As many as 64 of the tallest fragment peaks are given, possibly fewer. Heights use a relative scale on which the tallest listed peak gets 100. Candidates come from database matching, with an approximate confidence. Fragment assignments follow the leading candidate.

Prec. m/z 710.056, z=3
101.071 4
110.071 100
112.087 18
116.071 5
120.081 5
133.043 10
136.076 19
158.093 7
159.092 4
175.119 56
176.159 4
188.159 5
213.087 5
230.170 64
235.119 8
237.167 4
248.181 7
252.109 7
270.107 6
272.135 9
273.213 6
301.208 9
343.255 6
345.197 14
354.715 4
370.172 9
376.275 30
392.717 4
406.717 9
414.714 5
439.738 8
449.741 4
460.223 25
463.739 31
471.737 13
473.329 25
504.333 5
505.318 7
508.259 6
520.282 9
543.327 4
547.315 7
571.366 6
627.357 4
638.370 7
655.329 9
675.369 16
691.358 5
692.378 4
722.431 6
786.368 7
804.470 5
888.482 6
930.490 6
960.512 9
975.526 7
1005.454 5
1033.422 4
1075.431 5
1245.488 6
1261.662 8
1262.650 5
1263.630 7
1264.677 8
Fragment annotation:
y_1 +R 175.119
y_9 960.512
b_3 +[+229.1629]-MVS 547.315
b_4 +Q 675.369
b_5^2 +H[+15.9949] 414.714
b_6^2 +N 471.737
y_1-NH3 158.093
imm. Q 101.071
imm. H 110.071
imm. R-NH3 112.087
tag ion 230.170
Ranked matches:
- [+229.1629]-MVSQH[+15.9949]NLISGATLINER: long shot

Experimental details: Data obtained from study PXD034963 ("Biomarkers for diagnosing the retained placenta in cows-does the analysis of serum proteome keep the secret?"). Sampled organism(s): Bos taurus. Experimental condition: material: serum; time: 12-24 h after calving; mixed groups: retained placenta and physiologic puerperium samples plus pooled internal standard. Digestion protease: trypsin. Instrument used: Q Exactive.